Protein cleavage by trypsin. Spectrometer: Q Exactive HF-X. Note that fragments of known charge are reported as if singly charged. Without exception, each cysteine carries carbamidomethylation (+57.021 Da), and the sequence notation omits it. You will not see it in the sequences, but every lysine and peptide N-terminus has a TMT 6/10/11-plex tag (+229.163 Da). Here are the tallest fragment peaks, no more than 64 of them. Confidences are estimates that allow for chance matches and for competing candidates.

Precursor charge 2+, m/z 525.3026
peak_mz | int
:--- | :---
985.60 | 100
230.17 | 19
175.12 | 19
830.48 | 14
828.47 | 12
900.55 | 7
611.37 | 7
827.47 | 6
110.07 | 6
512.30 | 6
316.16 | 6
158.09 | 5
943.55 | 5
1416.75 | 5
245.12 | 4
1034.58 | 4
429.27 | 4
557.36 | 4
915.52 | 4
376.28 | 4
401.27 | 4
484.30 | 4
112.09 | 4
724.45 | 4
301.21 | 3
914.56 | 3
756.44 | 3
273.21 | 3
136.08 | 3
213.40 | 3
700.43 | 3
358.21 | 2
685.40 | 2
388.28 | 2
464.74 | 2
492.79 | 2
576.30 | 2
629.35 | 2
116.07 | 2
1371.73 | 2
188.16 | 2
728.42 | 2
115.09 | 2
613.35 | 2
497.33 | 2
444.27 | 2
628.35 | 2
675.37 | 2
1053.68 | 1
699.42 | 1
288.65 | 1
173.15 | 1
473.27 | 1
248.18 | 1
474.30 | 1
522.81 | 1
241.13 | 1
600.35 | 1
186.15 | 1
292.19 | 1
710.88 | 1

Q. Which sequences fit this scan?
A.
1. AQM(ox)VLSR, 98%

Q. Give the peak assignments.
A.
y1 +R 175.12
y4 +VLS 474.30
b1 +A 301.21
b2 +Q 429.27
b3 +M(ox) 576.30
b4 +V 675.37
y1-NH3 158.09
y2-NH3 245.12
y3-NH3 358.21
y6-CH4SO 685.40
b3-CH4SO 512.30
b4-CH4SO 611.37
b5-CH4SO 724.45
a1 273.21
a2 401.27
R-NH3 immonium 112.09
intact tag 230.17

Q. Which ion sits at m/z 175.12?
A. You are looking at y1 at m/z 175.12, which corresponds to the last residue (R), charge 1+.

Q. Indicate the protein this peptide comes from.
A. Protein scribble homolog (SCRIB, Q14160), residues 1516 to 1522.

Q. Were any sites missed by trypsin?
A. It has none.

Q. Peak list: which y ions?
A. y1 and y4.